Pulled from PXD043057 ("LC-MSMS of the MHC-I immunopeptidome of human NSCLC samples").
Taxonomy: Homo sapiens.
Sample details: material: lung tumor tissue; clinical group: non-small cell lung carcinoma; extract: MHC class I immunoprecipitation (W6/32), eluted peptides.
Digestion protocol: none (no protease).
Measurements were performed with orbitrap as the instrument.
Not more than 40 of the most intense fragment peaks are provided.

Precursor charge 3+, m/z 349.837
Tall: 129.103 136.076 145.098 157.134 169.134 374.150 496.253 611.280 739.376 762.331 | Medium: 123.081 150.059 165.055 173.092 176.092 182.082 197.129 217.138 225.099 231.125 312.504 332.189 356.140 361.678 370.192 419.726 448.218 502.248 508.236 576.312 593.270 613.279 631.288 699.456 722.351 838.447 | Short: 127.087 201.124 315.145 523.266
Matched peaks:
m/z 150.06: y1 +M
m/z 374.15: y3 +HS
m/z 502.25: y4 +K
m/z 631.29: y5 +E
m/z 762.33: y6 +M
m/z 173.09: b2 +TA
m/z 356.14: y3-H2O
m/z 613.28: y5-H2O
m/z 145.10: a2
Candidate peptides:
1) TAIMEKHSM [firm]
Mods: none; Molecular formula: C43H74N12O14S2; Monoisotopic mass: 1046.4889 Da; Intensity explained: 21%; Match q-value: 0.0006; Neutral mass: 1046.489 Da; Residues the ladder does not order: T1-A2, H7-S8